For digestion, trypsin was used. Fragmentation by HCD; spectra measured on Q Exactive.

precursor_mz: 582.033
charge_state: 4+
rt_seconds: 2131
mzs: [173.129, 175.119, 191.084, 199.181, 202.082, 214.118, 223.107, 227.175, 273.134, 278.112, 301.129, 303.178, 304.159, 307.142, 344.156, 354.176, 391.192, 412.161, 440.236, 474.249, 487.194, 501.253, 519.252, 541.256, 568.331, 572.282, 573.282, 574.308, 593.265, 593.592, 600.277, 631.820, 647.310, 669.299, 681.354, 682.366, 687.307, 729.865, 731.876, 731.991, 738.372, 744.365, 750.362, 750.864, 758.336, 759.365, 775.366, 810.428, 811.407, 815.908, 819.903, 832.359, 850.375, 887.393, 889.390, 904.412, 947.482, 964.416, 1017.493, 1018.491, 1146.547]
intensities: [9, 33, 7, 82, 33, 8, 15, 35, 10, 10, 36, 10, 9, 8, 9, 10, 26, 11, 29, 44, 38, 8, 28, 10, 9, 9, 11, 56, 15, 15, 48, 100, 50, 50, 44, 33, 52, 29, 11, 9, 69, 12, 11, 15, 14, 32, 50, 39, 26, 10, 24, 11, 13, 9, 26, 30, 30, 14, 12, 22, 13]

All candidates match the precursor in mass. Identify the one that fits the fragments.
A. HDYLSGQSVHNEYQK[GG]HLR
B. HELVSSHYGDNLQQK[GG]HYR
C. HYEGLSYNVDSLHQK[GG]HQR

C = HYEGLSYNVDSLHQK[GG]HQR. In terms of matched b and y ions, the counts are 1 for A, 1 for B and 20 for C.

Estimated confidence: 0.99
Interpreted peaks: y1 175.119 | y2 303.178 | y3 440.236 | y4 682.366 | y5 810.428 | y6 947.482 | y6 2+ 474.249 | y8 2+ 574.308 | y9 2+ 631.820 | y10 2+ 681.354 | y11 2+ 738.372 | y12 2+ 819.903 | b2 301.129 | b4 487.194 | b5 600.277 | b6 687.307 | b6 2+ 344.156 | b7 850.375 | b8 964.416 | b13 2+ 758.336 | y11-NH3 2+ 729.865 | b3-H2O 412.161 | b6-H2O 669.299 | b7-H2O 832.359 | a2 273.134 | a5 572.282 | internal NV 214.118 | internal YN 278.112